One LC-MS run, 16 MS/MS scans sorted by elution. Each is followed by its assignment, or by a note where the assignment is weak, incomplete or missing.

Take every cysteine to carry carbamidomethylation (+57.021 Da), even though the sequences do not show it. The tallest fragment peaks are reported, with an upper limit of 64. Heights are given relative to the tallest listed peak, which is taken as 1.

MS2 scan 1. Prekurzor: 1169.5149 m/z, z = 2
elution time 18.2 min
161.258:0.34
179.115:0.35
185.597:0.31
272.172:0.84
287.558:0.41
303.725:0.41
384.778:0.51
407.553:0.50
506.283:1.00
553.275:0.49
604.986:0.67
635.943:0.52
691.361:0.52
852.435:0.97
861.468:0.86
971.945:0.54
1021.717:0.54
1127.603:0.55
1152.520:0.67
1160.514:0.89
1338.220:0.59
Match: ENTEGEYSGNEHEAVNAPHPR via the M+1 peak [0.60]
Measured neutral mass: 2337.015 Da (M+1 peak)
Peak identities:
272.172	y2
506.283	y4
691.361	y6
861.468	y8
1160.514	parent-NH3++

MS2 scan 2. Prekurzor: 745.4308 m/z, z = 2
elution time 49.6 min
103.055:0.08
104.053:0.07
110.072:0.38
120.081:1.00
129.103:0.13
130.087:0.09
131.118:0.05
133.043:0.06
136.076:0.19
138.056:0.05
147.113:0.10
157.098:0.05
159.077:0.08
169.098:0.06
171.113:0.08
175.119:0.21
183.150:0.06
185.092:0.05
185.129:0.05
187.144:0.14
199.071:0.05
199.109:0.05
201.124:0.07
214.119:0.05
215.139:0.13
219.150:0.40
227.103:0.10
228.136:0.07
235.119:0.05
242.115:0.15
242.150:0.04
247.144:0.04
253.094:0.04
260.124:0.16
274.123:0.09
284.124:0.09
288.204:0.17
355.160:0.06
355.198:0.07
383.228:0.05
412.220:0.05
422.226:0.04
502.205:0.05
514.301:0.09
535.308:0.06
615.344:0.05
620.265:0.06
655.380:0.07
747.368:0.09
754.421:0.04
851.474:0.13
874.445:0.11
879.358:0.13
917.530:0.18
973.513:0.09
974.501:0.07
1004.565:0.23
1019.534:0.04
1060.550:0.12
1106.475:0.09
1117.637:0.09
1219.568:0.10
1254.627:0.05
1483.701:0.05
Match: TGTLLSPSVVLTSSK [0.99]
Chemical formula: C65H116N16O23
Precursor mass error: +4.8 ppm
Intensity explained: 19%
Backbone bonds with an ion: 7 of 14
Measured neutral mass: 1488.847 Da
Peak identities:
129.103	y1-H2O
130.087	y1-NH3
147.113	y1
159.077	b2
242.115	b3-H2O
260.124	b3
355.198	b4-H2O
422.226	y4
535.308	y5
917.530	y9
1004.565	y10

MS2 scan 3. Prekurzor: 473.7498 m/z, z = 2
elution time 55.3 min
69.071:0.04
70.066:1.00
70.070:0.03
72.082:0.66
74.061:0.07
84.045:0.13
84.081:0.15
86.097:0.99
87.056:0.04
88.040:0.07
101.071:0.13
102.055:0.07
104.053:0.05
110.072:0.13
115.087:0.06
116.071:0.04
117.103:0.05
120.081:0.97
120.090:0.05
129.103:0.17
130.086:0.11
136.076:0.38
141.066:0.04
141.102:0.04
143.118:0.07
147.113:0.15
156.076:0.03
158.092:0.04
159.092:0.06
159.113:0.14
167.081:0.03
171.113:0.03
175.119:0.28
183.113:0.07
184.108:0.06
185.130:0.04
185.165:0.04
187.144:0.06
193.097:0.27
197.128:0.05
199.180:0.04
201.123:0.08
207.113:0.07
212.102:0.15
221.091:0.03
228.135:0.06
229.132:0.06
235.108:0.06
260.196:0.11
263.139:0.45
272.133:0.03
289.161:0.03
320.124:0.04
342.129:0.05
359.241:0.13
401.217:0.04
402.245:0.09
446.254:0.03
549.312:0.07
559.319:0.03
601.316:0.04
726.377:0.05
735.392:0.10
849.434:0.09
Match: PNWFLNR [0.90]
Chemical formula: C45H63N13O10
Precursor mass error: +3.1 ppm
Intensity explained: 46%
Backbone bonds with an ion: 6 of 6
Measured neutral mass: 945.485 Da
Peak identities:
70.066	imm. P
86.097	imm. L/I
87.056	imm. N
120.081	imm. F
158.092	y1-NH3
159.092	imm. W
175.119	y1
184.108	a2
212.102	b2
228.135	internal-LN
272.133	y2-NH3
289.161	y2
402.245	y3
549.312	y4
735.392	y5
849.434	y6

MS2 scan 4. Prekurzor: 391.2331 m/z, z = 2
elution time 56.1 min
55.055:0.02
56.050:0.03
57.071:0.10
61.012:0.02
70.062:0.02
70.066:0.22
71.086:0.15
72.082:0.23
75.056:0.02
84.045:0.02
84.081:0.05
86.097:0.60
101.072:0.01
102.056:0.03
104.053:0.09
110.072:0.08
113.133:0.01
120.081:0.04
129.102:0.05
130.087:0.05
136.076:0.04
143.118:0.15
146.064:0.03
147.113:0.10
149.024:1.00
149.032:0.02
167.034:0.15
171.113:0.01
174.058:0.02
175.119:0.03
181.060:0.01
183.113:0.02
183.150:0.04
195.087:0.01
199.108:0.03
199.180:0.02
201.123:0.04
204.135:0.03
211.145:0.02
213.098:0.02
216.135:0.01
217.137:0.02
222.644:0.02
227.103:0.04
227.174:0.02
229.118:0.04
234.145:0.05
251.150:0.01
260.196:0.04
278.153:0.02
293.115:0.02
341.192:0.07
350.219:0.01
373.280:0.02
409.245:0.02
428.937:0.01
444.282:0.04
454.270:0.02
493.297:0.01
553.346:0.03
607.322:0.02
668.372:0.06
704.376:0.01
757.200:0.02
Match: LDVLHGK [0.85]
Chemical formula: C35H60N10O10
Precursor mass error: +2.9 ppm
Intensity explained: 34%
Backbone bonds with an ion: 5 of 6
Measured neutral mass: 780.452 Da
Peak identities:
72.082	imm. V
84.081	imm. K-NH3
86.097	imm. L/I
110.072	imm. H
129.102	y1-H2O
130.087	y1-NH3
147.113	y1
201.123	a2
204.135	y2
229.118	b2
341.192	y3
350.219	internal-VLH
553.346	y5
668.372	y6

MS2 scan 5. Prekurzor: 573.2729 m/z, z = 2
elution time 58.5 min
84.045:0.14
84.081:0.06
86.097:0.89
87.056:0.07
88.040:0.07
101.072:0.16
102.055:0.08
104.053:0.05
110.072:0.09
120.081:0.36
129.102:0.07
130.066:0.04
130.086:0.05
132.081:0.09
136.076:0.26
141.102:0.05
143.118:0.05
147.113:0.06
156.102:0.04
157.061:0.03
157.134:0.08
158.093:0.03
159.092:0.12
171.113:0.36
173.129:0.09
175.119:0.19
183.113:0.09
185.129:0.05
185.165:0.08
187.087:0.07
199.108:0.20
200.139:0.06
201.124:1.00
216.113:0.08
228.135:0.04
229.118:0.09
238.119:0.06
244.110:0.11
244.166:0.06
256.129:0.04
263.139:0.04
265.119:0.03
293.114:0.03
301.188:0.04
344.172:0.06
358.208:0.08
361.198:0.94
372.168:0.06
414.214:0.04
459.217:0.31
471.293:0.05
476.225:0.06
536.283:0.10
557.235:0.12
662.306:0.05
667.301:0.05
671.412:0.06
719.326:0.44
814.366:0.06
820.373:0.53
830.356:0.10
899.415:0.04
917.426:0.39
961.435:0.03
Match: DLPTGWDWR [0.99]
Chemical formula: C53H72N14O15
Precursor mass error: +1.0 ppm
Intensity explained: 66%
Backbone bonds with an ion: 7 of 8
Measured neutral mass: 1144.531 Da
Peak identities:
86.097	imm. L/I
88.040	a1
158.093	y1-NH3
159.092	imm. W
171.113	internal-PT-CO
175.119	y1
199.108	internal-PT
201.124	a2
216.113	internal-GW-CO
229.118	b2
238.119	internal-PTG-H2O
244.110	internal-GW
256.129	internal-PTG
344.172	y2-NH3
361.198	y2
459.217	y7++
476.225	y3
557.235	internal-PTGWD
662.306	y4
719.326	y5
820.373	y6
899.415	y7-H2O
917.426	y7

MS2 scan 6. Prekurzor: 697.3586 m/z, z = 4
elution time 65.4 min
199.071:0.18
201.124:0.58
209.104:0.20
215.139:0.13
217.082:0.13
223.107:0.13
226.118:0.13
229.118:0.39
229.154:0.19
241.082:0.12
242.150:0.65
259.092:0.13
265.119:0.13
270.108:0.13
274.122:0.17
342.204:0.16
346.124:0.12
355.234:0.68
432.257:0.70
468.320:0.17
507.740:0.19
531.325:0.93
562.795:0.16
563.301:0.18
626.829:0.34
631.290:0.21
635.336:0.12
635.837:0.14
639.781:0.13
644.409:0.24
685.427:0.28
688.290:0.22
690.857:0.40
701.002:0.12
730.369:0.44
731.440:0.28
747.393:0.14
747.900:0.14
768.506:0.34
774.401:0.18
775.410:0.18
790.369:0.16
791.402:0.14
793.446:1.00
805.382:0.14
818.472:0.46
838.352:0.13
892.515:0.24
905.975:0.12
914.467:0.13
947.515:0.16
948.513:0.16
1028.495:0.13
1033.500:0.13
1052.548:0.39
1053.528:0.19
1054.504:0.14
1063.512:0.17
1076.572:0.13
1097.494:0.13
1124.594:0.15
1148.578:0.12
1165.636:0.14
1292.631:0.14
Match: AHIDGHVPSPLQQLSEEESSIVGTVR via the M+1 peak [0.90]
Chemical formula: C119H193N35O42
Intensity explained: 37%
Backbone bonds with an ion: 14 of 25
Measured neutral mass: 2785.405 Da (M+1 peak)
Peak identities:
209.104	b2
346.124	internal-SEE
432.257	y4
531.325	y5
562.795	b11++
563.301	b11++ isotope
626.829	b12++
631.290	b6
644.409	y6
690.857	b13++
730.369	b7
731.440	y7
747.393	b14++
747.900	b14++ isotope
818.472	y8
947.515	y9
948.513	y9 isotope
1076.572	y10
1124.594	b11
1292.631	y12

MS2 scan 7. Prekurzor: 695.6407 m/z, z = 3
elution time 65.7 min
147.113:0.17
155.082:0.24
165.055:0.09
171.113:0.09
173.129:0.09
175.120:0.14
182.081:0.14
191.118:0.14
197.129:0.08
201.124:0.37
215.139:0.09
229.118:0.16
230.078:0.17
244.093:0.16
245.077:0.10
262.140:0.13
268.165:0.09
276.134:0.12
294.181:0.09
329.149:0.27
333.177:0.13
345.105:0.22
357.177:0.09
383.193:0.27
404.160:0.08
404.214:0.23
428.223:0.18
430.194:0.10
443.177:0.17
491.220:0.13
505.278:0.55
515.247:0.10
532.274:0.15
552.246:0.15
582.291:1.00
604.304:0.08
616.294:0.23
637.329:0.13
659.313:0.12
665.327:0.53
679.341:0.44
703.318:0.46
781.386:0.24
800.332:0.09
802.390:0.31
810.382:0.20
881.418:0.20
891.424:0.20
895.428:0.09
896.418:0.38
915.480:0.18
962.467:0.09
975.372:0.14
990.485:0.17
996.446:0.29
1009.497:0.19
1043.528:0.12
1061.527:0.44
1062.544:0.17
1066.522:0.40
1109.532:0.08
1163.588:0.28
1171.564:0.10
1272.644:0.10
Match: MGQSPTEDELDAMFQAADK via the M+1 peak [0.99]
Chemical formula: C86H134N22O34S2
Intensity explained: 18%
Backbone bonds with an ion: 11 of 18
Measured neutral mass: 2083.900 Da (M+1 peak)
Peak identities:
147.113	y1
262.140	y2
333.177	y3
404.160	b4
404.214	y4
515.247	y5-NH3
532.274	y5
679.341	y6
810.382	y7
881.418	y8
975.372	b9
996.446	y9
1109.532	y10

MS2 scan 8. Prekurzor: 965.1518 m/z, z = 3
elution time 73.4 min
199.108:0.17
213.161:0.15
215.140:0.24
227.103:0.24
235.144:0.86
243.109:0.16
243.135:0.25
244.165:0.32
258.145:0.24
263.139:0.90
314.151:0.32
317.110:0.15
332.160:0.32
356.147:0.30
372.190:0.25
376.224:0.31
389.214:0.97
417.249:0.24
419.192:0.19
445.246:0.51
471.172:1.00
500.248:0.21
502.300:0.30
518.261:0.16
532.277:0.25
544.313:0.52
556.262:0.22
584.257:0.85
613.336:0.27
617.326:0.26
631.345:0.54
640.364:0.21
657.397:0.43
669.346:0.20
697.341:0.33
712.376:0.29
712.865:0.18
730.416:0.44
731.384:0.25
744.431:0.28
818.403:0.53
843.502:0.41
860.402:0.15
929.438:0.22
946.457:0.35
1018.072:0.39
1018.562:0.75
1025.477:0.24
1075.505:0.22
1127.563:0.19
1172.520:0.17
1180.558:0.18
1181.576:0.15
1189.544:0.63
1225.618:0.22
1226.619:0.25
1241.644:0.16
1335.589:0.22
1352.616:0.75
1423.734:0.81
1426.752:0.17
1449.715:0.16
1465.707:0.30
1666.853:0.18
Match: VSPSFIVLPEEDILYNEQSNDINQK via the M+2 peak [0.99]
Chemical formula: C128H199N31O45
Intensity explained: 58%
Backbone bonds with an ion: 13 of 24
Measured neutral mass: 2892.434 Da (M+2 peak)
Peak identities:
243.135	y4-NH3++
258.145	y2-NH3
314.151	internal-PSF-H2O
317.110	internal-SND
332.160	internal-PSF
356.147	internal-PEE
372.190	y3-NH3
389.214	y3
419.192	internal-SPSF
445.246	internal-PSFI
471.172	internal-PEED
500.248	b5-H2O
502.300	y4
518.261	b5
544.313	internal-PSFIV
584.257	internal-PEEDI
613.336	b6-H2O
617.326	y5
631.345	b6
657.397	internal-PSFIVL
697.341	internal-PEEDIL
730.416	b7
818.403	y7
843.502	b8
929.438	y8-NH3
946.457	y8
1075.505	y9
1172.520	y10-NH3
1189.544	y10
1335.589	y11-NH3
1352.616	y11
1426.752	b13
1465.707	y12

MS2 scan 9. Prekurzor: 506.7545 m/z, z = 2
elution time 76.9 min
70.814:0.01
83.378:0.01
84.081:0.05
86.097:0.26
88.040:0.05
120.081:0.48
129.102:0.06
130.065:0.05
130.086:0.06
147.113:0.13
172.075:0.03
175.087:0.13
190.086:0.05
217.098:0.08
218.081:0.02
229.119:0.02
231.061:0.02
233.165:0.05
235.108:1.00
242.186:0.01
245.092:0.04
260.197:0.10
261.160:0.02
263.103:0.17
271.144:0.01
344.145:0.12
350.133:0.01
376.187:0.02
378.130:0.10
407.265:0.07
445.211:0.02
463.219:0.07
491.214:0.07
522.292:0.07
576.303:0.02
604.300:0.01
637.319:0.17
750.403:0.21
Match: DFLDDFLK [0.99]
Chemical formula: C48H69N9O15
Precursor mass error: +3.1 ppm
Intensity explained: 88%
Backbone bonds with an ion: 6 of 7
Measured neutral mass: 1011.494 Da
Peak identities:
84.081	imm. K-NH3
86.097	imm. L/I
88.040	a1
120.081	imm. F
129.102	y1-H2O
130.086	y1-NH3
147.113	y1
229.119	internal-LD
231.061	internal-DD
233.165	internal-FL-CO
235.108	a2
242.186	y2-H2O
245.092	b2-H2O
260.197	y2
261.160	internal-FL
263.103	b2
344.145	internal-LDD
376.187	b3
378.130	internal-DDF
407.265	y3
463.219	a4
491.214	b4
522.292	y4
637.319	y5
750.403	y6

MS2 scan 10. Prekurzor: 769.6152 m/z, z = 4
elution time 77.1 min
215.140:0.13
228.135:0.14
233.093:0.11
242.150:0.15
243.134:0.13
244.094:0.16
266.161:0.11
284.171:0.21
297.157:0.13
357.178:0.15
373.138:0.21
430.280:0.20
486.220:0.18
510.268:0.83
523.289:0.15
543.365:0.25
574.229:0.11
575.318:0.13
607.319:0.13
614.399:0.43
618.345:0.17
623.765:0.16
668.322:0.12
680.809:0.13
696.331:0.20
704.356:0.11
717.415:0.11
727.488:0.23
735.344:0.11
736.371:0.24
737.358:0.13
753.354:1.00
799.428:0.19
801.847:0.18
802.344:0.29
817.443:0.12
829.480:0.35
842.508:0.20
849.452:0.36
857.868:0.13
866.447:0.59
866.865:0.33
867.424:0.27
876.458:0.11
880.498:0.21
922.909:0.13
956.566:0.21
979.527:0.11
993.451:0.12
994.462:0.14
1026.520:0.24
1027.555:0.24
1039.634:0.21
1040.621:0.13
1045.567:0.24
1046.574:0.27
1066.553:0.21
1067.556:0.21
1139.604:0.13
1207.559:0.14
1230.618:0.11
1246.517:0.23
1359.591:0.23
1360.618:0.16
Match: TPTADNHYSCVIQDELYSILGADPEHK via the M+2 peak [0.99]
Chemical formula: C133H201N35O47S
Intensity explained: 44%
Backbone bonds with an ion: 13 of 26
Measured neutral mass: 3074.432 Da (M+2 peak)
Peak identities:
242.150	internal-LGA
244.094	internal-GAD
266.161	y2-H2O
284.171	y2
357.178	internal-IQD
373.138	internal-QDE
486.220	b5
510.268	y4
574.229	b10++
623.765	b11++
696.331	y6
735.344	y7-H2O
736.371	y13++
753.354	y7
801.847	b14++
802.344	b14++ isotope
866.447	y8
922.909	b16++
979.527	y9
1066.553	y10
1067.556	y10 isotope
1246.517	b11
1359.591	b12

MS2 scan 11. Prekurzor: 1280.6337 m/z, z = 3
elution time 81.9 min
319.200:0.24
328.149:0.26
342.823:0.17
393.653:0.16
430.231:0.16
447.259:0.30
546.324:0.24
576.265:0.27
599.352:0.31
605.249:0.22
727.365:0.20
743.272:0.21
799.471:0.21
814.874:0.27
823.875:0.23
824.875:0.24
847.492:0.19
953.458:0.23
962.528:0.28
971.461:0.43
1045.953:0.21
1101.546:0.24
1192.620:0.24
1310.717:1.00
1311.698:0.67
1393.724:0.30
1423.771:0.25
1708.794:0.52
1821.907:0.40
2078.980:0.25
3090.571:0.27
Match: EPHMVYLTPETNYAIGSIIGEENSMVDTSLVQTAK via the M+2 peak [0.90]
Chemical formula: C167H265N41O58S2
Intensity explained: 50%
Backbone bonds with an ion: 11 of 34
Measured neutral mass: 3838.879 Da (M+2 peak)
Peak identities:
319.200	y3
328.149	internal-TPE
430.231	y4-NH3
447.259	y4
546.324	y5
576.265	b5-H2O
814.874	b14-H2O++
823.875	b14++
847.492	y8
953.458	b8-H2O
962.528	y9
971.461	b8
1192.620	y11
1393.724	y13
1708.794	y16
1821.907	y17

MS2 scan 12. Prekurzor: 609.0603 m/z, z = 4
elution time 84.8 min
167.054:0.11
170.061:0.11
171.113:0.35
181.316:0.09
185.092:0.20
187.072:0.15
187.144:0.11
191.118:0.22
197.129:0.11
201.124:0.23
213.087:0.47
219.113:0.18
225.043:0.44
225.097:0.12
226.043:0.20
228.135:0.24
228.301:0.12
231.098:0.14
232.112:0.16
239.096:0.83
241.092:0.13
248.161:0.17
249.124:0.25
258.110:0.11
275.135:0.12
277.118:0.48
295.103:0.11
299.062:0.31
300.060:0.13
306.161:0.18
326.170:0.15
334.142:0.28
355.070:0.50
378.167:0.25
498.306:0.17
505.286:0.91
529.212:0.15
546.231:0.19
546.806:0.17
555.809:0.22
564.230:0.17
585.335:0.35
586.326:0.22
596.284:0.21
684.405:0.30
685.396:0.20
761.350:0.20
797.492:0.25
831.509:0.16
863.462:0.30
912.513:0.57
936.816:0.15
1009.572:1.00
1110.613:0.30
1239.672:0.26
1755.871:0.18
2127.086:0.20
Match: GLGAEWFVDAFETPDIVSHITK via the M+1 peak [0.99]
Chemical formula: C113H166N26O34
Intensity explained: 44%
Backbone bonds with an ion: 12 of 21
Measured neutral mass: 2432.212 Da (M+1 peak)
Peak identities:
171.113	b2
228.135	b3
248.161	y2
258.110	internal-GAE
326.170	internal-PDI
334.142	internal-DAF
378.167	internal-FET
498.306	y4
505.286	y9++
546.806	y10-H2O++
555.809	y10++
585.335	y5
596.284	b6-H2O
684.405	y6
761.350	b7
797.492	y7
912.513	y8
1009.572	y9
1110.613	y10
1239.672	y11

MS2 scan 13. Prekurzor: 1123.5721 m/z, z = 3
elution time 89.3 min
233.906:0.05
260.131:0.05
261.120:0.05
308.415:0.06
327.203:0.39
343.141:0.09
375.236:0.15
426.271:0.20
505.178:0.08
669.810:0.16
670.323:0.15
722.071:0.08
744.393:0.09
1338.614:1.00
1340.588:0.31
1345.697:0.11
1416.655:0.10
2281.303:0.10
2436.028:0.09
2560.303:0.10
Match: VNIVPVIDGYVVESAICSIPYGSQQMGDSLR via the M+2 peak [0.60]
Measured neutral mass: 3367.694 Da (M+2 peak)
Peak identities:
327.203	b3
375.236	y3
426.271	b4
669.810	y12++
1338.614	y12

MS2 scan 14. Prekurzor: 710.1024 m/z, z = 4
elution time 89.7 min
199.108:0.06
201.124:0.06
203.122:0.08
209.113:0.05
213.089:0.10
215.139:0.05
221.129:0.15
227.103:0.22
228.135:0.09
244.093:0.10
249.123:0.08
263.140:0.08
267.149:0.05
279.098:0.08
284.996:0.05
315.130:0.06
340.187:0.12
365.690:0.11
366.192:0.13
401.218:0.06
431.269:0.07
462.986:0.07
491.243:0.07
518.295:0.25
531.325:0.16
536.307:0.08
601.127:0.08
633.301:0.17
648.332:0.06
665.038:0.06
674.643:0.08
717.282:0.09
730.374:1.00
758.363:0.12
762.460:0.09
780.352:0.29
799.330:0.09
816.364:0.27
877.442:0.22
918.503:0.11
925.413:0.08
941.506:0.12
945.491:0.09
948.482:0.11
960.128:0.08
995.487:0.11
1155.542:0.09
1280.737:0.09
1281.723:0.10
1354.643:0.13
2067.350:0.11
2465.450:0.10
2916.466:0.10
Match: MVDEQNVPEILTLYDQAFPDLTER via the M+1 peak [0.90]
Chemical formula: C125H194N30O43S
Intensity explained: 42%
Backbone bonds with an ion: 8 of 23
Measured neutral mass: 2836.380 Da (M+1 peak)
Peak identities:
203.122	a2
315.130	internal-DQA
340.187	internal-PEI
365.690	y6++
366.192	y6++ isotope
518.295	y4
717.282	b6
730.374	y6
799.330	b7-NH3
816.364	b7
877.442	y7
948.482	y8
1155.542	b10
1354.643	y11

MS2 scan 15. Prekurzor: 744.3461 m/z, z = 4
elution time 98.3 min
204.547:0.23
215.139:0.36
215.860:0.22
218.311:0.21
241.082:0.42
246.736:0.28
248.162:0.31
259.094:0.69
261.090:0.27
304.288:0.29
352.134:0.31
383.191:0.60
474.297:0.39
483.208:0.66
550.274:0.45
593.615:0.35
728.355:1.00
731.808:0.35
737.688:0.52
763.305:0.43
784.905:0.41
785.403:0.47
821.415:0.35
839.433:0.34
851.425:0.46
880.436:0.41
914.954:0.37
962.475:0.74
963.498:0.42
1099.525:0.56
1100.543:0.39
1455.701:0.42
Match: ELEEMMPGVEEMIADAVHSAAQVEETK via the M+1 peak [0.90]
Chemical formula: C124H201N31O47S3
Intensity explained: 63%
Backbone bonds with an ion: 7 of 26
Measured neutral mass: 2973.355 Da (M+1 peak)
Peak identities:
215.139	a2
241.082	internal-EE-H2O
248.162	y2
259.094	internal-EE
261.090	internal-EM
383.191	internal-PGVE
483.208	b4-H2O
550.274	y10++
728.355	y14++
737.688	y21+++
763.305	b6
784.905	y15++
785.403	y15++ isotope
914.954	y17++
962.475	y9
1099.525	y10
1455.701	y14

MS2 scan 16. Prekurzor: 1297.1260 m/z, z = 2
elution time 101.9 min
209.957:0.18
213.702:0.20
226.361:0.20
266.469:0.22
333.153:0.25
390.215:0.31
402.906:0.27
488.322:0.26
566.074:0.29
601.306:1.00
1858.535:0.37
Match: PESTNFTEEITQWVESLPNWGK via the M+1 peak [0.60]
Measured neutral mass: 2592.237 Da (M+1 peak)
Peak identities:
390.215	y3
601.306	y5

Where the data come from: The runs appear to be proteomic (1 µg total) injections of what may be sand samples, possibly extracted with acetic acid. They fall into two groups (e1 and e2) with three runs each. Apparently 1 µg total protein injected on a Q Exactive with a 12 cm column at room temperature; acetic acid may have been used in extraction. The peptides result from digestion with trypsin. The fragments were produced by HCD.